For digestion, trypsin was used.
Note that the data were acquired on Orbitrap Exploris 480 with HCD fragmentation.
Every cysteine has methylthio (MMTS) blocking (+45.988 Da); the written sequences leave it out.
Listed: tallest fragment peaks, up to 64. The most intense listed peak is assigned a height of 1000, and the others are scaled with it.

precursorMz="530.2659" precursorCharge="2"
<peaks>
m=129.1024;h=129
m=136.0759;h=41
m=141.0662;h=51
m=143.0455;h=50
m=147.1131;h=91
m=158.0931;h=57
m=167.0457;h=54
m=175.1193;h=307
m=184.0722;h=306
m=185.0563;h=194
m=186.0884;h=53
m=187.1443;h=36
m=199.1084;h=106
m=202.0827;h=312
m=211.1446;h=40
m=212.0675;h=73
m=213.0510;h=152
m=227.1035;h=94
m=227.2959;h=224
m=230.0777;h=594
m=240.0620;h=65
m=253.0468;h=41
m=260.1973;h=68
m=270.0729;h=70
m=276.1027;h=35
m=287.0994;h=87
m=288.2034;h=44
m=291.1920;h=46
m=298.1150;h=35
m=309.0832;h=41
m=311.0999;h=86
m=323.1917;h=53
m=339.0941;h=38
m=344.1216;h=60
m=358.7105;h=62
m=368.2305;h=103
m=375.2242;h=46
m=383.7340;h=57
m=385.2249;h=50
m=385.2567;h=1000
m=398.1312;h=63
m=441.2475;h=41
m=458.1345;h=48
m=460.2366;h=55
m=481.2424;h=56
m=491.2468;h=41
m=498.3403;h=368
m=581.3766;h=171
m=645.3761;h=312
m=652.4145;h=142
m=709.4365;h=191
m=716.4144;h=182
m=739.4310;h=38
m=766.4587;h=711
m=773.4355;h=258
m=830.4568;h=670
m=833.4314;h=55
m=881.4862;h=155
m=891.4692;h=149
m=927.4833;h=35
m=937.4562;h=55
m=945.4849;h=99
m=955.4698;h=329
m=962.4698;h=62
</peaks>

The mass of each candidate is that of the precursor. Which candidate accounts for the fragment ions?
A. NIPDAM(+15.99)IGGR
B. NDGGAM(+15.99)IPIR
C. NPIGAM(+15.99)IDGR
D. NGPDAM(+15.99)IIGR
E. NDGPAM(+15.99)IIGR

Answer B: NDGGAM(+15.99)IPIR. b and y ion matches: 2 for A, 14 for B, 2 for C, 2 for D and 6 for E.

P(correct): 0.99
Assigned peaks:
158.09 y1-NH3
175.12 y1
186.09 int GGA
202.08 a2
211.14 int IP
212.07 b2-H2O
213.05 b2-NH3
230.08 b2
270.07 b3-NH3
276.10 int GAM(+15.99)
287.10 b3
288.20 y2
291.19 y5-CH4SO++
323.19 y5++
344.12 b4
358.71 y6++
368.23 y3-NH3
385.26 y3
398.13 b5-NH3
498.34 y4
581.38 y5-CH4SO
645.38 y5
652.41 y6-CH4SO
709.44 y7-CH4SO
716.41 y6
766.46 y8-CH4SO
773.44 y7
830.46 y8
881.49 y9-CH4SO
945.48 y9